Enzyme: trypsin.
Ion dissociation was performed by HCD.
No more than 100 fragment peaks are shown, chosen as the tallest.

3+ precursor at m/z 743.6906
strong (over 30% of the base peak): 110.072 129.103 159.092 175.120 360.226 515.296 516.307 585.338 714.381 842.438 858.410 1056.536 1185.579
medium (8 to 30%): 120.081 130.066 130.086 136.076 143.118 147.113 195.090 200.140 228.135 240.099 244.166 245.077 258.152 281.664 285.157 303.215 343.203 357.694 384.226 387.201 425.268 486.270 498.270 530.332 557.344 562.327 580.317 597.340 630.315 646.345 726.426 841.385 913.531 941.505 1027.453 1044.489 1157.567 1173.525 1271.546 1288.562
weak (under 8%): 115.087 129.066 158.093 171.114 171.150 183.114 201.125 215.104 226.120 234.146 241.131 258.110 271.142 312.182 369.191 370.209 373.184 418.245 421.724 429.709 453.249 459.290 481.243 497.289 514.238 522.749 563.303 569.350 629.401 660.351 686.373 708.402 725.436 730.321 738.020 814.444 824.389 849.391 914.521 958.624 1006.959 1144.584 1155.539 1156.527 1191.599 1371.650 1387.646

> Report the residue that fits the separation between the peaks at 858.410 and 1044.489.
With a residue mass of 186.079, tryptophan (W) matches the gap of 186.079.

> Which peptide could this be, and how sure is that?
TRDIVEQVDEWNNDPDRK
Confidence in the match: almost certain
Could also be: none in contention

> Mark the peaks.
129.103 y1-H2O+, 130.086 y1-NH3+, 147.113 y1+, 159.092 immonium W, 200.140 QV-CO internal, 215.104 VD internal, 228.135 QV internal, 240.099 EQ-H2O internal, 241.131 b2-NH3+, 245.077 DE internal, 258.110 EQ internal, 303.215 y2+, 357.694 b6++, 369.191 PDR internal, 373.184 b3+, 418.245 y3+, 421.724 b7++, 429.709 y7++, 486.270 b4+, 497.289 y4-H2O+, 498.270 y4-NH3+, 514.238 y8-NH3++, 515.296 y4+, 522.749 y8++, 557.344 a5+, 585.338 b5+, 714.381 b6+, 738.020 parent-NH3+++, 814.444 a7+, 841.385 y7-NH3+, 842.438 b7+, 858.410 y7+, 941.505 b8+, 1044.489 y8+, 1056.536 b9+, 1173.525 y9+, 1185.579 b10+, 1271.546 y10-NH3+, 1288.562 y10+, 1371.650 b11+